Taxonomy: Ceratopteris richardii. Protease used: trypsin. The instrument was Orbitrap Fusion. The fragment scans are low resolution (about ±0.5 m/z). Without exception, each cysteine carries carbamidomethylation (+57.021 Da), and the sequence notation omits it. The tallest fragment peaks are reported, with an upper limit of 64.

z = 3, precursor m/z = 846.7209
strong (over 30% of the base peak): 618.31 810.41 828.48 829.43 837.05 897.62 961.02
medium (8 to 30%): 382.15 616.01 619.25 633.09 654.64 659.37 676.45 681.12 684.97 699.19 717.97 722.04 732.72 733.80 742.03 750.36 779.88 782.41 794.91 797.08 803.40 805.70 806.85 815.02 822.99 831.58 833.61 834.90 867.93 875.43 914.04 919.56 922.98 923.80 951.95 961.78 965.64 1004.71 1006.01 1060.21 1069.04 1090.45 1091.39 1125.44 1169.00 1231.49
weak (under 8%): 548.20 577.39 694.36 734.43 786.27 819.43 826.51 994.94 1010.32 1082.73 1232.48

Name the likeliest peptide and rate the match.
1) AMSLQYHPESSPGPHDADPAFQR, 0.99

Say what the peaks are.
618.31 y5 | 919.56 y8 +DAD | 577.39 y10++ +PH | 654.64 y12++ +PG | 922.98 y17++ | 1004.71 y18++ +Y | 1125.44 y20++ +LQ | 1169.00 y21++ +S | 694.36 b6 | 831.58 b7 +H | 1231.49 b11 | 810.41 b15++ | 867.93 b16++ +D | 961.02 b18++ +AD | 676.45 b6-H2O | 619.25 y5 13C | 1232.48 b11 13C

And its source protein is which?
Carbamoyl phosphate synthase small chain, chloroplastic (KP509_19G051900, A0A8T2SP07), residues 389 to 411.

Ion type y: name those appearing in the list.
y5, y8, y10, y12, y17, y18, y20 and y21.

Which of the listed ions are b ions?
b6, b7, b11, b15, b16 and b18.

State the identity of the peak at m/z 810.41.
At m/z 810.41: b15++, corresponding to the first 15 residues (AMSLQYHPESSPGPH), charge 2+.